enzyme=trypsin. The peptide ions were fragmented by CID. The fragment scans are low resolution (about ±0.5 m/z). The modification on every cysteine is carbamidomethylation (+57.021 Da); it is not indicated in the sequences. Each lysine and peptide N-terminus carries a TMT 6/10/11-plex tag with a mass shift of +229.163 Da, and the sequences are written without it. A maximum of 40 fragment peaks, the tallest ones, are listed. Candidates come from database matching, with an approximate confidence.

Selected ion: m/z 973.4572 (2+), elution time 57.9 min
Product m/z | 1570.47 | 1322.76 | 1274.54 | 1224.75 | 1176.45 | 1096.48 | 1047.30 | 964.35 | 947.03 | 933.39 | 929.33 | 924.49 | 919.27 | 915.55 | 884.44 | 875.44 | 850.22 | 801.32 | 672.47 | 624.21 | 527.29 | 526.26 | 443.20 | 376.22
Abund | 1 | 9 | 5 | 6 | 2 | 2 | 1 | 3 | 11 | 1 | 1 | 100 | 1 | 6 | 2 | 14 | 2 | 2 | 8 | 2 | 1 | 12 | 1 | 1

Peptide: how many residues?
13 residues.

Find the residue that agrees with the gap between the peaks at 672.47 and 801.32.
The gap equals 128.85 and corresponds to glutamate (E), which has a residue mass of 129.04.

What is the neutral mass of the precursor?
M = (m/z − 1.00728) × 2 = 1944.900 Da.

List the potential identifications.
  AAAT[Phospho]PES[Phospho]QEPQAK 0.99

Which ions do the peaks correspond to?
376.22 y(1) | 443.20 b(3) | 526.26 b(4)-H3PO4 | 527.29 b(4)-H3PO4 isotope | 624.21 b(4) | 672.47 y(4) | 801.32 y(5) | 850.22 b(6) | 919.27 b(7)-H3PO4 | 924.49 parent-H3PO4++ | 964.35 parent-H2O++ | 1047.30 b(8)-H3PO4 | 1176.45 b(9)-H3PO4 | 1224.75 y(9)-H3PO4 | 1274.54 b(9) | 1322.76 y(9) | 1570.47 b(12)